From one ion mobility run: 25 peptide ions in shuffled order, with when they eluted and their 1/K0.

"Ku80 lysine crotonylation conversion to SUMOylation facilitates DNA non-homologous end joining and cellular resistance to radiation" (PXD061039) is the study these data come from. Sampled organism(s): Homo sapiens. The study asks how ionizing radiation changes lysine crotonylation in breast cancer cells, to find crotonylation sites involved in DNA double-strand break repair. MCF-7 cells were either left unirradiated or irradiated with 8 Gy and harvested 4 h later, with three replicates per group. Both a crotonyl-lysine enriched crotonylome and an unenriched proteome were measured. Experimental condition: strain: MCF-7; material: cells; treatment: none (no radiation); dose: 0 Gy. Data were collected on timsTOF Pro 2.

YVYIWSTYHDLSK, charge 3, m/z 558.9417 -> 1/K0 0.861, RT 41.4 min
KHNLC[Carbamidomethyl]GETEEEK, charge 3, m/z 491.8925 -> 1/K0 0.805, RT 10.1 min
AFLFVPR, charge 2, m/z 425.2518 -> 1/K0 0.800, RT 45.9 min
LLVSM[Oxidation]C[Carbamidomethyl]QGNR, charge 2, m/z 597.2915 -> 1/K0 0.900, RT 18.9 min
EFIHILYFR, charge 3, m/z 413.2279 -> 1/K0 0.809, RT 48.6 min
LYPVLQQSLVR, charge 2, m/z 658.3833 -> 1/K0 0.983, RT 54.2 min
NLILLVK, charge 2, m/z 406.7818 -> 1/K0 0.785, RT 43.5 min
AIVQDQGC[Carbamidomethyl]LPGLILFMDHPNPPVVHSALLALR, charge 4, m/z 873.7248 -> 1/K0 1.085, RT 58.4 min
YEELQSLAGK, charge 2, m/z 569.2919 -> 1/K0 0.907, RT 27.9 min
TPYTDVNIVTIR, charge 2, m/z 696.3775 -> 1/K0 0.997, RT 40.2 min
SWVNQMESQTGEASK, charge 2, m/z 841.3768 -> 1/K0 1.048, RT 30.5 min
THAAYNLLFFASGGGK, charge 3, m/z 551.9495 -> 1/K0 0.877, RT 46.6 min
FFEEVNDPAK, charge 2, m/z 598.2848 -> 1/K0 0.903, RT 28.9 min
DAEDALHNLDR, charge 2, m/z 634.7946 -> 1/K0 0.947, RT 26.6 min
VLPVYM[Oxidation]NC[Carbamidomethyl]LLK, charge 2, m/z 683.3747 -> 1/K0 0.999, RT 38.3 min
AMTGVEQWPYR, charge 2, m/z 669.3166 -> 1/K0 0.944, RT 35.3 min
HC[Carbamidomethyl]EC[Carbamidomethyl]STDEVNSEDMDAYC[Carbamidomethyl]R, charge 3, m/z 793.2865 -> 1/K0 0.899, RT 21.2 min
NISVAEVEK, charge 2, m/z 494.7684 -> 1/K0 0.834, RT 18.1 min
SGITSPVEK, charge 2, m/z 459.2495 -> 1/K0 0.797, RT 11.6 min
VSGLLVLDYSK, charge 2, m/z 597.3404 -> 1/K0 0.939, RT 45.6 min
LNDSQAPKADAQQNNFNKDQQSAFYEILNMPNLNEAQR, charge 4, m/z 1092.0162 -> 1/K0 1.000, RT 49.4 min
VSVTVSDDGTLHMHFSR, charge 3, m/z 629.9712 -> 1/K0 0.910, RT 34.4 min
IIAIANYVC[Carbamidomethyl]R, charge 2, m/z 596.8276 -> 1/K0 0.910, RT 40.3 min
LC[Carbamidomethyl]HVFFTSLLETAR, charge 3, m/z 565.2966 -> 1/K0 0.840, RT 50.1 min
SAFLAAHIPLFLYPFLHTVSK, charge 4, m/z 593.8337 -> 1/K0 0.914, RT 59.8 min